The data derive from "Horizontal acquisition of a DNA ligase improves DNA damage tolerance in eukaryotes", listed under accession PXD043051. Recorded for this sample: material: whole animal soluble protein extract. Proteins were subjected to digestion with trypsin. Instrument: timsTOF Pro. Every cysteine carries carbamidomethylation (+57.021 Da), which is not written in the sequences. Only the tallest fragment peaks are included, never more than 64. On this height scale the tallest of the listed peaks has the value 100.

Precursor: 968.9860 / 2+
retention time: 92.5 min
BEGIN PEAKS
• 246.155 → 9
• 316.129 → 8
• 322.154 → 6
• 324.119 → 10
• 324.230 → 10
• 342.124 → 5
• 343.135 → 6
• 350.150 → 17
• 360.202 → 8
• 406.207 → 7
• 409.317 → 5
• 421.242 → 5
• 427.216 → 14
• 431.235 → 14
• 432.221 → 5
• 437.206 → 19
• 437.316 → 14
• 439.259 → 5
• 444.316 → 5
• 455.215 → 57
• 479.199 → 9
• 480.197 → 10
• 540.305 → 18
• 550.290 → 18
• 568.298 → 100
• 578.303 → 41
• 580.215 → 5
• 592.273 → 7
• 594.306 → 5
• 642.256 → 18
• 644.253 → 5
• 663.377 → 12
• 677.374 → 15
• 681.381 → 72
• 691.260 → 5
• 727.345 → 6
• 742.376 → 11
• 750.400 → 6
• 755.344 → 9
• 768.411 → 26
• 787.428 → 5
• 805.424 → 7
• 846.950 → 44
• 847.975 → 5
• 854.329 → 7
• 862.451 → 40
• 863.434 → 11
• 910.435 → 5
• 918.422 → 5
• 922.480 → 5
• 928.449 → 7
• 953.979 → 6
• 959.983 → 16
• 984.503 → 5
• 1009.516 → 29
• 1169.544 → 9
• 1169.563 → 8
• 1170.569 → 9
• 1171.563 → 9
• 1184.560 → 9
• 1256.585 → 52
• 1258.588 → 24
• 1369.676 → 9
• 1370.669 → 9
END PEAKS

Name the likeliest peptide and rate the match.
EDPLLLSCFGQVFANAR
ID confidence: firm

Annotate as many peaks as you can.
y2 at 246.155 | b3-H2O at 324.119 | int(PLL) at 324.230 | b3 at 342.124 | y3 at 360.202 | a4 at 427.216 | y4 at 431.235 | int(FGQV) at 432.221 | b4-H2O at 437.206 | b4 at 455.215 | a5 at 540.305 | b5-H2O at 550.290 | b5 at 568.298 | y5 at 578.303 | b6-H2O at 663.377 | y6 at 677.374 | b6 at 681.381 | b7-H2O at 750.400 | b7 at 768.411 | y7 at 805.424 | y15++ at 846.950 | y8 at 862.451 | b8-H2O at 910.435 | b8 at 928.449 | precursor-H2O++ at 959.983 | y9 at 1009.516 | y10 at 1169.544 | y11 at 1256.585 | y12 at 1369.676 | y12 13C at 1370.669

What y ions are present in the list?
y2, y3, y4, y5, y6, y7, y8, y9, y10, y11, y12 and y15.